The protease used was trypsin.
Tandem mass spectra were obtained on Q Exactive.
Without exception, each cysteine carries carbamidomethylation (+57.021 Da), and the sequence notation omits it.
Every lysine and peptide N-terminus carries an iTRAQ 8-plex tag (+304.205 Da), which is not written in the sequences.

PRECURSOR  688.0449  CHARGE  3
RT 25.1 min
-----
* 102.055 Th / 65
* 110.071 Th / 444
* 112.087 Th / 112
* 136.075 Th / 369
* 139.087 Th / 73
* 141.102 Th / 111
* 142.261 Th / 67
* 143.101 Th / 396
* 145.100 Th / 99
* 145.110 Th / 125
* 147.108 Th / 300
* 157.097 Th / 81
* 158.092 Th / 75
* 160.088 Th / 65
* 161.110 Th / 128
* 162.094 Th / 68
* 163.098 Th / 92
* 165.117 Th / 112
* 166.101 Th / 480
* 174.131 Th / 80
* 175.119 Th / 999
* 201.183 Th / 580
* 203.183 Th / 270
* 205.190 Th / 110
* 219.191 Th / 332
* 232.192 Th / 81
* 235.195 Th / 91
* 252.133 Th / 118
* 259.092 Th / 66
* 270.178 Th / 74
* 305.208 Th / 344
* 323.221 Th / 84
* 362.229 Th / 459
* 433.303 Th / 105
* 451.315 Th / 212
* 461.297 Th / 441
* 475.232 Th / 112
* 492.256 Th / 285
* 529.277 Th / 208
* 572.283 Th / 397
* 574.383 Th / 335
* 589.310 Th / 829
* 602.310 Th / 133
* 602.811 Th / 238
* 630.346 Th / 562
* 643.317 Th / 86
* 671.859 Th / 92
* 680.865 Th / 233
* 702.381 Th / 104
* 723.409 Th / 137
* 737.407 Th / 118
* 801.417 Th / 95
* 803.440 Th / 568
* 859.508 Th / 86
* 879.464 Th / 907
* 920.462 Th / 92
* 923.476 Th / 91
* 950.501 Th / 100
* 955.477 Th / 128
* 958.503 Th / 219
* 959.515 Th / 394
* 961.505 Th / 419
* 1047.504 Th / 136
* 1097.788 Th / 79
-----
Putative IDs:
#1 GVLVGEREDTLPPGYR, almost certain
Precursor error: -1.6 ppm
Share of listed intensity explained: 49%
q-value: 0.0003
Residues whose order the peaks leave open: V4-E6, E8-D9, P13-Y15
Ions assigned: 175.119 y1, 492.256 y4, 589.310 y5, 702.381 y6, 803.440 y7, 1047.504 y9, 602.310 y10++, 801.417 y14++, 362.229 b1, 461.297 b2, 574.383 b3, 859.508 b6, 630.346 b9++, 680.865 b10++, 737.407 b11++, 158.092 y1-NH3, 475.232 y4-NH3, 572.283 y5-NH3, 671.859 b10-H2O++, 433.303 a2, 157.097 internal-VG, 252.133 internal-PPG, 270.178 internal-LVG, 102.055 imm. E, 112.087 imm. R-NH3, 136.075 imm. Y, 305.208 whole tag